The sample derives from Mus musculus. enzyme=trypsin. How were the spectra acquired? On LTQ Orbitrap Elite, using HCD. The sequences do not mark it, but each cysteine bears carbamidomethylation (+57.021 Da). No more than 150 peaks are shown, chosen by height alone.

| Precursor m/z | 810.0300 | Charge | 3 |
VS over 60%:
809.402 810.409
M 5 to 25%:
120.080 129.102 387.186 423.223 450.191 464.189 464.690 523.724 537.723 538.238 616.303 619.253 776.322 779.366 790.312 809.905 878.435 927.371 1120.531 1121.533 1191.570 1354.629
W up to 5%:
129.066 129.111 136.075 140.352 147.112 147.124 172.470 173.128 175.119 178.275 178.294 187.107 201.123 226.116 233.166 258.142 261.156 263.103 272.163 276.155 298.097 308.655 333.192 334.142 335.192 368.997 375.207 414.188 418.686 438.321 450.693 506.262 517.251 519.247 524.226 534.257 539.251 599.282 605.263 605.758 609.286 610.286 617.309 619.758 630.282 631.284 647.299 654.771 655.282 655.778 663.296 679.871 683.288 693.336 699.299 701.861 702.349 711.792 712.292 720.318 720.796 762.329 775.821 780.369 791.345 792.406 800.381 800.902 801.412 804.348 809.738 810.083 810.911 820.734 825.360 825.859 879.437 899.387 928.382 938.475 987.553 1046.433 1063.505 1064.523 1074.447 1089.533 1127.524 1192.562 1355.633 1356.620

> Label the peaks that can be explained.
175.119 y1 +R, 333.192 y3 +AS, 519.247 y5 +GE, 616.303 y6 +P, 308.655 y6(2+), 779.366 y7 +Y, 878.435 y8 +V, 1063.505 y10 +GQ, 1120.531 y11 +G, 1191.570 y12 +A, 1354.629 y13 +Y, 630.282 b5, 790.312 b6 +C, 927.371 b7 +H, 464.189 b7(2+), 1074.447 b8 +F, 537.723 b8(2+), 619.253 b9(2+) +Y, 654.771 b10(2+) +A, 683.288 b11(2+) +G, 711.792 b12(2+) +G, 775.821 b13(2+) +Q, 825.360 b14(2+) +V, 599.282 y6-NH3, 762.329 y7-NH3, 804.348 precursor-NH3(3+), 129.066 internal-AG, 298.097 internal-CH, 120.080 imm(F), 129.111 imm(R), 136.075 imm(Y), 464.690 b7(2+) M+1, 617.309 y6 M+1, 619.758 b9(2+) M+1, 631.284 b5 M+1, 712.292 b12(2+) M+1, 776.322 b13(2+) M+1, 780.369 y7 M+1, 825.859 b14(2+) M+1, 879.437 y8 M+1, 928.382 b7 M+1, 1121.533 y11 M+1, 1355.633 y13 M+1

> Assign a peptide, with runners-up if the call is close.
TRENECHFYAGGQVYPGEASR
Chance of being right: 99%

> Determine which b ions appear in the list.
b5, b6, b7, b8, b9, b10, b11, b12, b13 and b14.

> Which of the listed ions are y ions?
y1, y3, y5, y6, y7, y8, y10, y11, y12 and y13.

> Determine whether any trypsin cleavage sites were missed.
Cleavage did not occur after R2; the total is 1.

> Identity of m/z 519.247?
Peak m/z 519.247 -> y5: the last 5 residues (GEASR), charge 1+.